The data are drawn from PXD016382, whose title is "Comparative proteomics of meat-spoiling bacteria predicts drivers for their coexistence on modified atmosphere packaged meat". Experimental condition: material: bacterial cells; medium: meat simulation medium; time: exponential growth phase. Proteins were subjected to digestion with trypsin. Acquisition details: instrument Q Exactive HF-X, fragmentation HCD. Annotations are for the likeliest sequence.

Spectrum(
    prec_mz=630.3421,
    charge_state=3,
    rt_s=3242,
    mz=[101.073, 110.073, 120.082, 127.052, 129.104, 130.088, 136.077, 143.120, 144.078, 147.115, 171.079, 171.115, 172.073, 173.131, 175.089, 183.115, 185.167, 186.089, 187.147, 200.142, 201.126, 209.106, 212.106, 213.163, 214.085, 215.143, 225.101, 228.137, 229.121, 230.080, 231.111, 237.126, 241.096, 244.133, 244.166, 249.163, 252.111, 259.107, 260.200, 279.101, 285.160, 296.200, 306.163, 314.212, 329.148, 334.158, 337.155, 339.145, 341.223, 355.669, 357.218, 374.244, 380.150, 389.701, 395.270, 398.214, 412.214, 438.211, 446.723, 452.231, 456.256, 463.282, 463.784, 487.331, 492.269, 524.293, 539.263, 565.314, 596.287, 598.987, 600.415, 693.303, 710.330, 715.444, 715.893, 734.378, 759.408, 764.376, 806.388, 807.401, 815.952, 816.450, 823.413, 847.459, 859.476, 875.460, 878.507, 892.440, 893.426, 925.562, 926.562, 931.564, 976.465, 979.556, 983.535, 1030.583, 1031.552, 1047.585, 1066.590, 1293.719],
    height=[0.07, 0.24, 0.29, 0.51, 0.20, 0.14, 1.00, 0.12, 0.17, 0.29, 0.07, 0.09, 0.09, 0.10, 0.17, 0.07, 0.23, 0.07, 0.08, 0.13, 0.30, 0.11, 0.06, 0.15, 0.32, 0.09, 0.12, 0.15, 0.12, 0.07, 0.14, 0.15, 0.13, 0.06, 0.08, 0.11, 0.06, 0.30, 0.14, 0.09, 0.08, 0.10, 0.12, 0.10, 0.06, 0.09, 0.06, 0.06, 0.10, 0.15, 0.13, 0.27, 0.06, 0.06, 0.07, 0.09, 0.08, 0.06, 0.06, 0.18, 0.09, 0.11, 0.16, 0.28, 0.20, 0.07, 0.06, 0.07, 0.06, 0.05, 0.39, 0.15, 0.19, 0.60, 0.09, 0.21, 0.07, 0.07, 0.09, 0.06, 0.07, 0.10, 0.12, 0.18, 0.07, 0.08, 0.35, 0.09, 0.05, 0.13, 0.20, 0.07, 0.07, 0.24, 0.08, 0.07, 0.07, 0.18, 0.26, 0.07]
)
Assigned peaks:
mz,ion
147.115,y1 +K
260.200,y2 +I
374.244,y3 +N
487.331,y4 +L
244.166,y4^2
600.415,y5 +L
715.444,y6 +D
878.507,y7 +Y
979.556,y8 +T
1066.590,y9 +S
1293.719,y11 +NL
715.893,y12^2 +H
759.408,y13^2 +S
815.952,y14^2 +L
859.476,y15^2 +S
172.073,b1 +(+57.02)-N
259.107,b2 +S
596.287,b5 +LSH
710.330,b6 +N
355.669,b6^2
823.413,b7 +L
412.214,b7^2
129.104,y1-H2O
130.088,y1-NH3
357.218,y3-NH3
241.096,b2-H2O
693.303,b6-NH3
806.388,b7-NH3
892.440,b8-H2O
893.426,b8-NH3
446.723,b8-H2O^2
144.078,a1
231.111,a2
173.131,int. SL-CO
183.115,int. SL-H2O
200.142,int. NL-CO
201.126,int. SL
225.101,int. SH
228.137,int. NL
229.121,int. DL
252.111,int. HN
279.101,int. YD
339.145,int. SHN
341.223,int. LLN
380.150,int. TYD
452.231,int. LSHN
110.073,imm H
136.077,imm Y
816.450,y14^2 M+1
Likeliest peptide: (+57.02)-NSLSHNLSTYDLLNIK
Confidence: 0.85
Mass error: +18.7 ppm
Protein match: Aldehyde-alcohol dehydrogenase (adhE, A0AB35G039)
Location: 451-466
Protein's organism: Leuconostoc gelidum